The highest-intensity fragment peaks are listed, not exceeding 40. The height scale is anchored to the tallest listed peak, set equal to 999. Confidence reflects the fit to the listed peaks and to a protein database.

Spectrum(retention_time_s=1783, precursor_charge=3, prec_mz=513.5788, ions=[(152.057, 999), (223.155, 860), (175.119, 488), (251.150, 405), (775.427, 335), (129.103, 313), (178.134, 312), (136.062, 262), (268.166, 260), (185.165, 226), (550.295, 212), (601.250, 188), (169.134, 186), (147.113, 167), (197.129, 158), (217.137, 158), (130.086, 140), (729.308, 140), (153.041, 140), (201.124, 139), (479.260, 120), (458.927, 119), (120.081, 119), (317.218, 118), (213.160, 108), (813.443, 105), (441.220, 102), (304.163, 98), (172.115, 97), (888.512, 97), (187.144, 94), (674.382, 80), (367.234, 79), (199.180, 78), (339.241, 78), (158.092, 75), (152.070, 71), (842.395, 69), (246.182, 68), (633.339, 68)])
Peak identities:
175.119,y1 +R
304.163,y2 +E
441.220,y3 +H
601.250,y4 +C[+57.0215]
729.308,y5 +Q
842.395,y6 +L
251.150,b2 +HI
479.260,b4 +ID
550.295,b5 +A
158.092,y1-NH3
633.339,b6-CH4SO
223.155,a2
Likeliest peptide: HIIDAM[+15.9949]LQC[+57.0215]HER (near certain, 99%)
PTMs: oxidation on M6 and carbamidomethylation on C9
Chemical formula: C63H103N21O20S2
Explained intensity: 36%
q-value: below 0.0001
Organism: Proteus mirabilis
Measured neutral mass: 1537.715 Da

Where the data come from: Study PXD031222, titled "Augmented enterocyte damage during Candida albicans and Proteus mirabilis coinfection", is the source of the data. Species in the dataset: Candida albicans and Proteus mirabilis HI4320. Recorded for this sample: strain: HI4320; medium: KBM cell culture medium; treatment: none (unconditioned medium); time: 5 h. Digested with trypsin. Mass spectrometer: Q Exactive HF.